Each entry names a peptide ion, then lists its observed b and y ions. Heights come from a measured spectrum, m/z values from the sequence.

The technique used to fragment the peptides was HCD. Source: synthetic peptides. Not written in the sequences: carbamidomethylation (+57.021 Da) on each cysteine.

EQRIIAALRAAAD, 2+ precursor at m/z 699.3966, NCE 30
134.04 : 1 y(1);
205.08 : 3 y(2);
258.11 : 2 b(2);
276.12 : 1 y(3);
414.21 : 7 b(3);
503.26 : 2 y(5);
526.32 : 9 b(9) 2+;
561.84 : 2 b(10) 2+;
570.85 : 3 y(11) 2+;
597.36 : 4 b(11) 2+;
616.34 : 3 y(6);
632.88 : 26 b(12) 2+;
634.88 : 100 y(12) 2+;
640.38 : 1 b(5);
687.38 : 4 y(7);
711.41 : 2 b(6);
758.42 : 8 y(8);
782.45 : 3 b(7);
871.50 : 8 y(9);
895.54 : 2 b(8);
984.58 : 9 y(10)

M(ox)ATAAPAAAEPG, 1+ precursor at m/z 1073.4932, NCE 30
173.09 : 20 y(2);
219.08 : 37 b(2);
320.13 : 19 b(3);
391.16 : 42 b(4);
462.20 : 100 b(5);
559.25 : 15 b(6);
612.30 : 90 y(7);
630.29 : 31 b(7);
701.33 : 29 b(8);
754.37 : 13 y(9);
772.37 : 31 b(9);
901.41 : 34 b(10)

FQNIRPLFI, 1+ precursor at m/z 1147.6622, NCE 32
276.13 : 46 b(2);
279.17 : 19 y(2);
390.18 : 54 b(3);
489.31 : 33 y(4);
503.26 : 21 b(4);
659.36 : 100 b(5);
869.50 : 9 b(7);
1016.57 : 23 b(8)

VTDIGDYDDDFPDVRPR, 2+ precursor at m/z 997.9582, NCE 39
175.12 : 31 y(1);
201.12 : 53 b(2);
272.17 : 66 y(2);
316.15 : 55 b(3);
428.27 : 6 y(3);
501.26 : 17 y(8) 2+;
527.34 : 100 y(4);
558.78 : 24 y(9) 2+;
642.37 : 7 y(5);
697.82 : 11 y(11) 2+;
739.42 : 29 y(6);
886.49 : 28 y(7);
1001.52 : 6 y(8)

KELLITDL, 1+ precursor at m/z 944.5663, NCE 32
258.14 : 44 b(2);
348.18 : 7 y(3);
371.23 : 76 b(3);
461.26 : 5 y(4);
484.31 : 100 b(4);
597.40 : 55 b(5);
698.44 : 16 b(6);
813.47 : 27 b(7)

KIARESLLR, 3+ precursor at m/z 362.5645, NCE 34
175.12 : 30 y(1);
288.20 : 4 y(2);
387.24 : 2 y(6) 2+;
401.29 : 2 y(3);
422.75 : 44 y(7) 2+;
479.30 : 100 y(8) 2+;
488.32 : 5 y(4);
617.36 : 6 y(5)

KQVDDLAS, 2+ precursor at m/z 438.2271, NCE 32
106.05 : 68 y(1);
177.09 : 22 y(2);
257.16 : 9 b(2);
356.23 : 11 b(3);
471.26 : 20 b(4);
586.28 : 100 b(5);
699.37 : 75 b(6);
770.40 : 12 b(7)

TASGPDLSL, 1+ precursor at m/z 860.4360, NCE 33
132.10 : 4 y(1);
173.09 : 41 b(2);
219.13 : 23 y(2);
260.12 : 19 b(3);
317.15 : 18 b(4);
332.22 : 18 y(3);
414.20 : 3 b(5);
529.23 : 38 b(6);
544.30 : 100 y(5);
601.32 : 27 y(6);
642.31 : 35 b(7);
688.35 : 16 y(7);
729.34 : 8 b(8);
759.39 : 3 y(8)